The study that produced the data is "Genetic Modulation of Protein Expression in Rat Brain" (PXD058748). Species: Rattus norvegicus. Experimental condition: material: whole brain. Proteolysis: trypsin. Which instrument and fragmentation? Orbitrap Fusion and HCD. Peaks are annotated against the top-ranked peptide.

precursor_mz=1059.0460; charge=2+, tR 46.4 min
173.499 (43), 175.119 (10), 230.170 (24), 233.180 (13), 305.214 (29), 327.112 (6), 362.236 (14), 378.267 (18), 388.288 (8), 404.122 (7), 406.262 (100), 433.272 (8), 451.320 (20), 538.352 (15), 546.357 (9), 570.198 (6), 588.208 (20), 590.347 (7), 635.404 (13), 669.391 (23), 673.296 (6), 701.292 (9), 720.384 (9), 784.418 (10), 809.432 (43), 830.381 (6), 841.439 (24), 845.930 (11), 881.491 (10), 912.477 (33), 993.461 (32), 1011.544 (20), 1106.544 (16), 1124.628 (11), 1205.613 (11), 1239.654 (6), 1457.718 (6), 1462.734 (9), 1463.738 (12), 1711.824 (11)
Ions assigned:
451.320: y1 +K[TMTpro]
538.352: y2 +S
669.391: y3 +M
784.418: y4 +D
841.439: y5 +G
912.477: y6 +A
1011.544: y7 +V
1124.628: y8 +I
1239.654: y9 +D
1711.824: y13
406.262: b1 +[TMTpro]-T
590.347: b3 +PS
993.461: b6 +C[Carbamidomethyl]QD
1106.544: b7 +I
1205.613: b8 +V
378.267: a1
404.122: internal-C[Carbamidomethyl]QD
588.208: internal-PSC[Carbamidomethyl]QD
701.292: internal-PSC[Carbamidomethyl]QDI
305.214: whole tag
Candidate: [TMTpro]-TPSC[Carbamidomethyl]QDIVAGDMSK[TMTpro]
Chance of being right: 99%
Chemical formula: C76[13C]14H151N19[15N]4O30S2
Calculated monoisotopic mass: 2116.0790 Da
Protein: Lymphocyte-specific protein 1 (Lsp1, A0A8I5ZYW3)
Protein's organism: Rattus norvegicus
Order not fixed by the main ion series: P2-S3, C4-Q5